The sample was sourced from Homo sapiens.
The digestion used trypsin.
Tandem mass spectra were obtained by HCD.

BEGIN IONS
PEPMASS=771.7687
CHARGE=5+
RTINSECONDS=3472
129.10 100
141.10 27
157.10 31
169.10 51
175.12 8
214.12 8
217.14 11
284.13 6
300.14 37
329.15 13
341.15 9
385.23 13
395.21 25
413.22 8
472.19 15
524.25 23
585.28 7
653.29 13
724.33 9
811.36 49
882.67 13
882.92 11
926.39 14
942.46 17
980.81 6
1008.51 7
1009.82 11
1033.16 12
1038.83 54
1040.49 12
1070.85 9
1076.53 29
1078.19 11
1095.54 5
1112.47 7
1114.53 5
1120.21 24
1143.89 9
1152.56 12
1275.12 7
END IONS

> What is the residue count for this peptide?
Residues: 34.

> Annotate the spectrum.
[(175.12, "y1 +R"), (395.21, "y3 +GY"), (524.25, "y4 +E"), (653.29, "y5 +E"), (724.33, "y6 +A"), (811.36, "y7 +S"), (926.39, "y8 +D"), (1112.47, "y9 +W"), (942.46, "y23+++"), (980.81, "y24+++ +D"), (1009.82, "y25+++ +S"), (1038.83, "y26+++ +S"), (157.10, "b2 +GV"), (214.12, "b3 +G"), (329.15, "b4 +D"), (129.10, "a2"), (141.10, "int PA-CO"), (169.10, "int PA"), (284.13, "int DPA"), (300.14, "int PAM"), (341.15, "int GDPA"), (413.22, "int PAMI")]

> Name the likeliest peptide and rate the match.
GVGDPAMISSDTSYLSSRGRMIKWFWDSAEEGYR
Confidence: 0.99
Close rivals: -

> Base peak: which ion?
The ion at m/z 129.10 is a2, corresponding to the first 2 residues (GV), charge 1+, minus CO.